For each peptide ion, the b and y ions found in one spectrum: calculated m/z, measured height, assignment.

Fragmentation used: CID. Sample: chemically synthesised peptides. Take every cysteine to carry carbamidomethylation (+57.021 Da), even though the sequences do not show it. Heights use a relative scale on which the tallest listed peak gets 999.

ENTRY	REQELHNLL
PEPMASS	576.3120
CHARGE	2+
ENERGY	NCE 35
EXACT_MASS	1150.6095
245.186 <5> [y2]
272.130 <1> [b4 2+]
286.151 <6> [b2]
305.190 <1> [y5 2+]
328.672 <1> [b5 2+]
359.229 <11> [y3]
397.201 <169> [b6 2+]
414.210 <9> [b3]
433.740 <1> [y7 2+]
454.223 <999> [b7 2+]
510.765 <785> [b8 2+]
543.252 <86> [b4]
609.372 <25> [y5]
656.336 <129> [b5]
738.414 <3> [y6]
793.395 <135> [b6]
866.473 <2> [y7]
907.438 <12> [b7]
995.516 <1> [y8]

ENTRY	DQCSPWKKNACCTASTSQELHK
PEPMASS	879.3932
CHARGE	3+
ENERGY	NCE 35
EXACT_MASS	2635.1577
284.172 <122> [y2]
371.198 <26> [y6 2+]
397.256 <116> [y3]
404.123 <166> [b3]
421.722 <7> [y7 2+]
465.238 <18> [y8 2+]
491.155 <75> [b4]
526.298 <70> [y4]
551.280 <18> [y10 2+]
572.764 <33> [b9 2+]
588.208 <32> [b5]
608.282 <67> [b10 2+]
631.296 <47> [y11 2+]
654.357 <64> [y5]
688.298 <129> [b11 2+]
711.311 <139> [y12 2+]
741.389 <289> [y6]
768.313 <99> [b12 2+]
774.288 <106> [b6]
803.851 <227> [y14 2+]
818.837 <124> [b13 2+]
842.437 <411> [y7]
854.355 <287> [b14 2+]
867.898 <698> [y15 2+]
897.871 <91> [b15 2+]
902.383 <61> [b7]
929.469 <801> [y8]
931.946 <215> [y16 2+]
948.395 <110> [b16 2+]
991.911 <57> [b17 2+]
1000.506 <586> [y9]
1024.986 <73> [y17 2+]
1030.477 <132> [b8]
1055.941 <171> [b18 2+]
1073.512 <999> [y18 2+]
1101.553 <416> [y10]
1117.028 <542> [y19 2+]
1120.462 <530> [b19 2+]
1144.520 <71> [b9]
1177.004 <627> [b20 2+]
1197.043 <395> [y20 2+]
1215.557 <107> [b10]
1245.533 <302> [b21 2+]
1261.584 <297> [y11]
1375.588 <33> [b11]
1421.615 <95> [y12]
1492.652 <59> [y13]
1535.619 <3> [b12]
1606.695 <28> [y14]
1636.667 <7> [b13]
1707.704 <14> [b14]
1734.790 <12> [y15]
1794.736 <4> [b15]
1862.885 <25> [y16]
1982.815 <1> [b17]

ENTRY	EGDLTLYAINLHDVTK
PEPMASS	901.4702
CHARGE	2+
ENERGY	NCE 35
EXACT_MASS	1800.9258
248.160 <2> [y2]
302.098 <27> [b3]
347.229 <101> [y3]
415.182 <36> [b4]
462.256 <247> [y4]
470.267 <18> [y8 2+]
516.230 <54> [b5]
587.317 <35> [y10 2+]
599.315 <297> [y5]
629.314 <113> [b6]
643.859 <60> [y11 2+]
694.383 <154> [y12 2+]
712.399 <174> [y6]
728.359 <36> [b13 2+]
777.894 <117> [b14 2+]
792.377 <140> [b7]
808.438 <123> [y14 2+]
826.442 <739> [y7]
828.417 <84> [b15 2+]
836.949 <58> [y15 2+]
863.415 <196> [b8]
939.526 <579> [y8]
976.499 <123> [b9]
1010.563 <984> [y9]
1090.542 <22> [b10]
1173.626 <999> [y10]
1203.626 <94> [b11]
1286.710 <370> [y11]
1340.684 <232> [b12]
1387.758 <164> [y12]
1455.711 <166> [b13]
1554.780 <193> [b14]
1655.828 <79> [b15]

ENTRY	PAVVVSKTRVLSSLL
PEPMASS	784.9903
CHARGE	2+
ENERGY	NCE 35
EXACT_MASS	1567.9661
245.186 <12> [y2]
268.166 <173> [b3]
332.218 <10> [y3]
341.218 <40> [b7 2+]
367.234 <273> [b4]
394.255 <34> [y7 2+]
419.250 <36> [y4]
466.302 <208> [b5]
519.327 <44> [b10 2+]
532.334 <24> [y5]
552.343 <25> [y10 2+]
553.334 <115> [b6]
575.869 <203> [b11 2+]
619.385 <141> [b12 2+]
631.403 <58> [y6]
651.411 <105> [y12 2+]
662.901 <175> [b13 2+]
681.429 <121> [b7]
700.945 <88> [y13 2+]
719.443 <999> [b14 2+]
736.464 <73> [y14 2+]
888.551 <344> [y8]
938.578 <119> [b9]
1016.646 <194> [y9]
1037.647 <105> [b10]
1103.678 <417> [y10]
1150.731 <202> [b11]
1202.747 <261> [y11]
1237.763 <17> [b12]
1301.815 <108> [y12]
1324.795 <27> [b13]
1400.884 <6> [y13]

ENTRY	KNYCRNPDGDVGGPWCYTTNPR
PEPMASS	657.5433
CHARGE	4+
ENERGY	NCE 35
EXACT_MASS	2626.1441
241.452 <20> [b5 3+]
243.145 <17> [b2]
244.135 <20> [y4 2+]
272.172 <219> [y2]
279.466 <22> [b6 3+]
294.659 <41> [y5 2+]
311.817 <12> [b7 3+]
350.159 <15> [b8 3+]
369.166 <31> [b9 3+]
376.190 <105> [y6 2+]
386.215 <202> [y3]
406.208 <15> [b3]
440.531 <30> [b11 3+]
456.206 <153> [y7 2+]
459.539 <40> [b12 3+]
467.222 <18> [b7 2+]
478.546 <32> [b13 3+]
487.262 <406> [y4]
510.897 <140> [b14 3+]
524.735 <76> [b8 2+]
549.245 <48> [y8 2+]
553.246 <71> [b9 2+]
566.239 <55> [b4]
572.923 <758> [b15 3+]
588.310 <700> [y5]
610.759 <168> [b10 2+]
626.267 <999> [b16 3+]
626.282 <999> [y10 2+]
660.294 <35> [b11 2+]
680.621 <490> [b17 3+]
688.804 <96> [b12 2+]
704.327 <43> [y12 2+]
714.304 <495> [b18 3+]
717.315 <735> [b13 2+]
722.340 <67> [b5]
741.322 <28> [y19 3+]
747.986 <242> [b19 3+]
751.373 <766> [y6]
765.841 <155> [b14 2+]
786.000 <580> [b20 3+]
790.352 <128> [y14 2+]
795.676 <120> [y20 3+]
818.351 <125> [b21 3+]
833.690 <180> [y21 3+]
836.383 <58> [b6]
847.865 <69> [y15 2+]
858.881 <765> [b15 2+]
896.391 <58> [y16 2+]
911.404 <174> [y7]
933.436 <28> [b7]
938.896 <581> [b16 2+]
953.413 <19> [y17 2+]
1020.428 <170> [b17 2+]
1031.463 <28> [y18 2+]
1048.463 <17> [b8]
1070.952 <23> [b18 2+]
1097.483 <21> [y8]
1105.484 <16> [b9]
1111.479 <13> [y19 2+]
1121.476 <16> [b19 2+]
1178.497 <8> [b20 2+]
1194.536 <4> [y9]
1220.511 <4> [b10]
1251.557 <1> [y10]
1308.579 <1> [y11]
1319.580 <1> [b11]
1522.674 <1> [y13]

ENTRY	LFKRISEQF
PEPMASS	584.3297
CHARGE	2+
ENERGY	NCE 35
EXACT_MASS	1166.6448
166.086 <28> [y1]
261.160 <173> [b2]
294.145 <159> [y2]
373.240 <40> [b6 2+]
389.255 <38> [b3]
390.206 <17> [y6 2+]
423.187 <63> [y3]
437.761 <172> [b7 2+]
454.253 <592> [y7 2+]
501.790 <999> [b8 2+]
527.788 <627> [y8 2+]
545.356 <402> [b4]
623.304 <62> [y5]
658.440 <339> [b5]
745.472 <258> [b6]
779.405 <400> [y6]
874.515 <889> [b7]
907.500 <513> [y7]
1002.573 <160> [b8]
1054.568 <48> [y8]

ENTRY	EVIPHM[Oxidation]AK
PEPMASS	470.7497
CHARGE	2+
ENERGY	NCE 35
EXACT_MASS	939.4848
147.113 <17> [y1]
218.150 <13> [y2]
229.118 <287> [b2]
251.626 <23> [y4 2+]
288.661 <4> [b5 2+]
300.152 <374> [y5 2+]
342.202 <940> [b3]
356.694 <158> [y6 2+]
362.178 <7> [b6 2+]
365.185 <39> [y3]
397.697 <3> [b7 2+]
406.228 <19> [y7 2+]
439.255 <48> [b4]
502.244 <43> [y4]
576.314 <14> [b5]
599.297 <999> [y5]
712.381 <193> [y6]
723.349 <13> [b6]
794.387 <28> [b7]
811.449 <11> [y7]

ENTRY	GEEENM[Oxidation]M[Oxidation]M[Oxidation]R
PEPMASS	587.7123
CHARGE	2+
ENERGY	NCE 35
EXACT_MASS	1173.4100
175.119 <92> [y1]
187.071 <241> [b2]
316.114 <201> [b3]
322.154 <164> [y2]
365.638 <154> [y5 2+]
430.159 <168> [y6 2+]
445.157 <302> [b4]
469.190 <383> [y3]
494.680 <999> [y7 2+]
559.199 <605> [b5]
559.202 <605> [y8 2+]
616.225 <317> [y4]
706.235 <109> [b6]
730.268 <984> [y5]
853.270 <100> [b7]
859.311 <721> [y6]
988.353 <123> [y7]
1000.306 <97> [b8]

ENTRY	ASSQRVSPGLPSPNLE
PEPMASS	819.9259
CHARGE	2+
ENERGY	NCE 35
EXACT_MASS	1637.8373
246.108 <1> [b3]
261.145 <5> [y2]
374.167 <24> [b4]
375.187 <7> [y3]
407.214 <1> [b8 2+]
472.240 <187> [y4]
492.267 <11> [b10 2+]
530.268 <43> [b5]
559.272 <101> [y5]
584.309 <5> [b12 2+]
629.337 <110> [b6]
633.346 <5> [y12 2+]
656.325 <816> [y6]
689.857 <71> [b14 2+]
697.375 <26> [y13 2+]
716.369 <487> [b7]
740.891 <72> [y14 2+]
746.399 <242> [b15 2+]
769.409 <44> [y7]
784.407 <41> [y15 2+]
813.421 <2> [b8]
826.430 <8> [y8]
870.443 <35> [b9]
923.483 <539> [y9]
983.527 <999> [b10]
1010.515 <125> [y10]
1080.580 <28> [b11]
1109.584 <37> [y11]
1167.612 <186> [b12]
1264.664 <6> [b13]
1265.685 <44> [y12]
1378.707 <9> [b14]
1393.743 <4> [y13]
1480.775 <1> [y14]
1491.791 <3> [b15]

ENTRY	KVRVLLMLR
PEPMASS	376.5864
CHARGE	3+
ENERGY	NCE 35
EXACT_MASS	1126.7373
144.605 <3> [y2 2+]
175.119 <126> [y1]
192.640 <2> [b3 2+]
210.125 <37> [y3 2+]
228.171 <7> [b2]
242.174 <20> [b4 2+]
266.667 <82> [y4 2+]
288.203 <363> [y2]
298.716 <60> [b5 2+]
323.209 <15> [y5 2+]
355.258 <147> [b6 2+]
384.272 <23> [b3]
419.243 <552> [y3]
450.794 <208> [y7 2+]
483.340 <42> [b4]
500.328 <999> [y8 2+]
532.328 <293> [y4]
596.424 <13> [b5]
645.412 <16> [y5]
709.508 <5> [b6]
744.480 <23> [y6]
840.549 <2> [b7]
953.633 <1> [b8]

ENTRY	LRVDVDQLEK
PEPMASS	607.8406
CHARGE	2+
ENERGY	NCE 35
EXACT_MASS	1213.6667
270.192 <47> [b2]
276.155 <100> [y2]
292.182 <3> [b5 2+]
349.695 <29> [b6 2+]
366.200 <1> [y6 2+]
369.261 <13> [b3]
389.239 <78> [y3]
413.725 <53> [b7 2+]
423.714 <2> [y7 2+]
470.267 <43> [b8 2+]
473.248 <2> [y8 2+]
484.288 <431> [b4]
517.298 <414> [y4]
534.788 <16> [b9 2+]
551.299 <21> [y9 2+]
583.356 <112> [b5]
632.325 <66> [y5]
698.383 <999> [b6]
731.393 <265> [y6]
826.442 <414> [b7]
846.420 <45> [y7]
939.526 <378> [b8]
945.489 <109> [y8]
1068.568 <483> [b9]
1101.590 <1> [y9]

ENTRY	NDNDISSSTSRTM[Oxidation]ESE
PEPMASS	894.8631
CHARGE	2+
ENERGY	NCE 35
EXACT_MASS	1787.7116
344.120 <15> [b3]
364.135 <22> [y3]
459.147 <190> [b4]
478.703 <1> [y8 2+]
511.170 <60> [y4]
522.219 <4> [y9 2+]
572.231 <158> [b5]
589.258 <7> [b11 2+]
612.218 <132> [y5]
639.781 <15> [b12 2+]
659.263 <94> [b6]
665.793 <37> [y12 2+]
713.299 <28> [b13 2+]
723.307 <20> [y13 2+]
746.295 <101> [b7]
768.319 <221> [y6]
777.820 <380> [b14 2+]
780.328 <246> [y14 2+]
821.336 <349> [b15 2+]
833.327 <51> [b8]
837.842 <78> [y15 2+]
855.351 <351> [y7]
934.375 <42> [b9]
956.399 <236> [y8]
1021.407 <32> [b10]
1043.431 <319> [y9]
1130.463 <448> [y10]
1177.508 <262> [b11]
1217.495 <999> [y11]
1278.556 <103> [b12]
1330.579 <225> [y12]
1425.591 <91> [b13]
1445.606 <103> [y13]
1554.634 <20> [b14]
1559.649 <17> [y14]
1641.666 <1> [b15]

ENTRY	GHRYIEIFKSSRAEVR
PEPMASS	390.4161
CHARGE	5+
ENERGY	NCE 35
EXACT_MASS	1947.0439
172.089 <8> [b4 3+]
175.119 <218> [y1]
176.098 <74> [b3 2+]
195.088 <114> [b2]
202.119 <9> [y3 2+]
209.784 <1> [b5 3+]
210.794 <92> [y5 3+]
239.805 <7> [y6 3+]
268.816 <77> [y7 3+]
274.187 <348> [y2]
290.492 <7> [b7 3+]
311.514 <84> [y8 3+]
314.172 <132> [b5 2+]
315.688 <51> [y5 2+]
351.189 <65> [b3]
359.204 <315> [y6 2+]
360.537 <87> [y9 3+]
382.214 <101> [b9 3+]
398.231 <158> [y10 3+]
402.720 <961> [y7 2+]
403.230 <449> [y3]
411.224 <37> [b10 3+]
435.235 <748> [b7 2+]
440.235 <57> [b11 3+]
441.246 <101> [y11 3+]
466.767 <625> [y8 2+]
474.267 <40> [y4]
478.940 <999> [y12 3+]
492.269 <34> [b12 3+]
508.769 <175> [b8 2+]
514.252 <55> [b4]
515.948 <8> [b13 3+]
533.295 <107> [y13 3+]
540.301 <264> [y9 2+]
572.817 <28> [b9 2+]
585.328 <6> [y14 3+]
591.985 <14> [b15 3+]
596.844 <40> [y10 2+]
616.333 <6> [b10 2+]
627.336 <20> [b5]
630.368 <37> [y5]
661.365 <53> [y11 2+]
717.400 <2> [y6]
756.379 <114> [b6]
869.463 <105> [b7]
932.527 <1> [y8]
1016.531 <11> [b8]